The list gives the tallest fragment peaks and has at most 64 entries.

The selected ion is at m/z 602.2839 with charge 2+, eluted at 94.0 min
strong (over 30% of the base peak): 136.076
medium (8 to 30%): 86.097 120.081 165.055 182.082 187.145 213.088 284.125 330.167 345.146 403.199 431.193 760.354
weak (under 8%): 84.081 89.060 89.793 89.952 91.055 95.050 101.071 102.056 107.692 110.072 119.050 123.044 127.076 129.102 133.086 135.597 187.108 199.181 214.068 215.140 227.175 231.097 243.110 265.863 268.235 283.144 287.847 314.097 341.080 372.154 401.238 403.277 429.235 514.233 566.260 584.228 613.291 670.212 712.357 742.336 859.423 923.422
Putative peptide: TLDVPDAFYY (prob. 99%)
Chemical formula: C58H78N10O18
Monoisotopic mass: 1202.5496 Da
Precursor error: +3.1 ppm
Explained intensity: 67%
Bond coverage: 6 of 9
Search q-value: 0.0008
Precursor neutral mass: 1202.553 Da
Residues whose order the peaks leave open: T1-L2, P5-A7
Fragment annotation: y1 = 182.082 | y2 = 345.146 | b2 = 215.140 | b3 = 330.167 | b4 = 429.235 | b7 = 712.357 | b8 = 859.423 | a2 = 187.145 | a4 = 401.238 | int. PD = 213.088 | int. PDA = 284.125 | int. PDAF = 431.193 | imm. L/I = 86.097 | imm. F = 120.081 | imm. Y = 136.076

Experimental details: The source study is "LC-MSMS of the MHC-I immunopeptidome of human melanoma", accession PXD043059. The sample is from Homo sapiens. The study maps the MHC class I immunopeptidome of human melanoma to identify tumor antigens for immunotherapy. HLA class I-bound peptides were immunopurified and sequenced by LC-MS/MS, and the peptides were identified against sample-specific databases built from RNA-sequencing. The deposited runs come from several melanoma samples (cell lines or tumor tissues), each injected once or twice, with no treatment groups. Experimental condition: extract: MHC class I immunoprecipitated peptides. The workflow contained no protease digestion step. Instrument of acquisition: orbitrap.